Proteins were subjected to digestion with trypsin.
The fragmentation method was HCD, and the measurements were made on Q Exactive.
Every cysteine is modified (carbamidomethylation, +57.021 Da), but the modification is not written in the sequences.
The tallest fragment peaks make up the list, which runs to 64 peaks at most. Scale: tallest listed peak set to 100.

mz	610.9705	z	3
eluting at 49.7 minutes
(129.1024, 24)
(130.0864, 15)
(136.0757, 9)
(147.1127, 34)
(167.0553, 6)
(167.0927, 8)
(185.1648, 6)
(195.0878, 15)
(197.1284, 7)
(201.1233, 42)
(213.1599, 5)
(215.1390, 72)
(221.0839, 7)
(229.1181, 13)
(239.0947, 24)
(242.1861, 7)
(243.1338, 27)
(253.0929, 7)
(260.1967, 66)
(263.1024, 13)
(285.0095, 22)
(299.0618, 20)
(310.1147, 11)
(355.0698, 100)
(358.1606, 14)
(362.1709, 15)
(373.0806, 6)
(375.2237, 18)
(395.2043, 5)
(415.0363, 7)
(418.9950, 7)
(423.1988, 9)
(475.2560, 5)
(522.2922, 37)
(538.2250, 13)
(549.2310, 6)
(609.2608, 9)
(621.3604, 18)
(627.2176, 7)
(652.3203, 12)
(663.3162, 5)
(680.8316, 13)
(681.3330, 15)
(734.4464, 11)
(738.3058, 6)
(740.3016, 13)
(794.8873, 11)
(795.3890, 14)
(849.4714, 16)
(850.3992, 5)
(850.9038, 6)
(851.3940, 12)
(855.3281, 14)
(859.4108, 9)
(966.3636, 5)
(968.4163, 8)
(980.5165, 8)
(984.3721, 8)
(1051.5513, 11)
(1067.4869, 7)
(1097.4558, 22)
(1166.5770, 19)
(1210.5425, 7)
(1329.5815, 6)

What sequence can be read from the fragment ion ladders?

Precursor record: m/z 610.9705 | charge 3+ | neutral mass 1829.890 Da.

Start at 19.018 (water plus a proton) and follow the y series from the C-terminus:
y1 147.1127: +128.0949 = K
y2 260.1967: +113.0840 = L/I
y3 375.2237: +115.0270 = D
y4 522.2922: +147.0685 = F
y5 621.3604: +99.0682 = V
y6 734.4464: +113.0860 = L/I
y7 849.4714: +115.0250 = D
y8 980.5165: +131.0451 = M
y9 1051.5513: +71.0348 = A
y10 1166.5770: +115.0257 = D
MH+ - last y ion: 664.32 = residues left unassigned

Reading from the N-terminal end, the b series starts at a proton (1.007):
b2 243.1338: +242.1265 = a mass that would fit E + L/I, or K + N
b3 358.1606: +115.0268 = D
b? 851.3940: +493.2334 = residues left unassigned
b? 1097.4558: +246.0618 = a mass that would fit D + M
b? 1210.5425: +113.0867 = L/I

Joining the ladders at b 358.1606 and y 1166.5770: 307.17 = residues left unassigned

Together the steps give [242.1265]D[307.17]DAMDLVFDLK, with each open stretch written as its mass. L is written for L/I.

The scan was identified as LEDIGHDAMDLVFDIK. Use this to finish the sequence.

LE accounts for the 242.1265 gap (calc. 242.127).
IGH accounts for the 307.17 gap (calc. 307.164).
Calculated mass 1829.887 Da; observed 1829.890 Da.

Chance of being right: 99%
Ions assigned: 147.11 y1 | 260.20 y2 | 375.22 y3 | 522.29 y4 | 621.36 y5 | 734.45 y6 | 849.47 y7 | 980.52 y8 | 1051.55 y9 | 1166.58 y10 | 652.32 y11(2+) | 680.83 y12(2+) | 794.89 y14(2+) | 859.41 y15(2+) | 243.13 b2 | 358.16 b3 | 851.39 b8 | 1097.46 b10 | 549.23 b10(2+) | 1210.54 b11 | 129.10 y1-H2O | 130.09 y1-NH3 | 242.19 y2-H2O | 850.40 y15-H2O(2+) | 215.14 a2 | 167.09 int. GH-CO | 185.16 int. LV-CO | 195.09 int. GH | 201.12 int. DI-CO | 213.16 int. LV | 229.12 int. DI | 253.09 int. HD | 263.10 int. FD | 310.11 int. GHD | 362.17 int. VFD | 423.20 int. DIGH | 475.26 int. DLVF | 681.33 y12(2+)+i | 795.39 y14(2+)+i | 850.90 y15-H2O(2+)+i